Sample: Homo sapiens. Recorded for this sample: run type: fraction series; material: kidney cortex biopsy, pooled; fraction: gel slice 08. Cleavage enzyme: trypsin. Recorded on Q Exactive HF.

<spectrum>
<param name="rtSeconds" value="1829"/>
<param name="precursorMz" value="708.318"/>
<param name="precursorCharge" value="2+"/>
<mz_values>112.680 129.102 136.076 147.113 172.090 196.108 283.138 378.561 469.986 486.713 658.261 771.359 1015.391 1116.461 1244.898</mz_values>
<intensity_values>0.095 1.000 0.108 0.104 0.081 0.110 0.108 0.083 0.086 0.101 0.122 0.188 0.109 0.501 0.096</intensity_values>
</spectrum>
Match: NGKTEDLGC(+57.02)MYK
Confidence: 90%
Modifications: carbamidomethylation on C9; Calculated mass: 1414.6221 Da; Matched intensity: 74%; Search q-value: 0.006; Organism: Homo sapiens; Measured neutral mass: 1414.621 Da; Stretches of unproven order: N1-K3, T4-D6, G8-Y11
Annotated peaks:
129.102 y1-H2O
136.076 immonium Y
147.113 y1
283.138 b3-NH3
658.261 y5
771.359 y6
1116.461 y9